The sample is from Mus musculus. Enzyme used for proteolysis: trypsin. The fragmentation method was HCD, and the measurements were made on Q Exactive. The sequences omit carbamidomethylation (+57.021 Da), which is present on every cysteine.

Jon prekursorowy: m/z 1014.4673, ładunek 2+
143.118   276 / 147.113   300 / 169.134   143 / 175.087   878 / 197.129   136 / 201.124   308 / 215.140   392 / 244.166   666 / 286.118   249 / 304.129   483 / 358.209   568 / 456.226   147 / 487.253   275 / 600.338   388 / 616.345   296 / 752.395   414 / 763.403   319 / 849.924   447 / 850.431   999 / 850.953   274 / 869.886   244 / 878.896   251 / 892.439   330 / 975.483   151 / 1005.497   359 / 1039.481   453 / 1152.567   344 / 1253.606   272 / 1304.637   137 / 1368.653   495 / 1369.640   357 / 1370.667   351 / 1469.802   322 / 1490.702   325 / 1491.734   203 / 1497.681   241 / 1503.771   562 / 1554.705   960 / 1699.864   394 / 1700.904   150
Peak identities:
- 143.12: a2
- 147.11: y1
- 197.13: int. IT-H2O
- 215.14: int. IT
- 244.17: y2
- 286.12: int. TW[Oxidation]-H2O
- 304.13: int. TW[Oxidation]
- 358.21: y3
- 456.23: b4-H2O
- 487.25: y4
- 600.34: y5
- 763.40: y6
- 869.89: y14-H2O(2+)
- 878.90: y14(2+)
- 892.44: y7
- 975.48: y8-CH4SO
- 1039.48: y8
- 1152.57: y9
- 1253.61: y10
- 1304.64: y11-CH4SO
- 1368.65: y11
- 1490.70: y13-CH4SO
- 1497.68: y12
- 1554.71: y13
First choice: GITW[Oxidation]GEDTLM[Oxidation]EYLENPK
ID confidence: 0.90
Molecular formula: C89H134N20O32S | Precursor error: +0.3 ppm | Cleavages seen: 14 of 16 | From protein: Cytochrome c, somatic (Cycs, P62897) | Residues: 57-73 | Taxon: Mus musculus | Observed mass: 2026.920 Da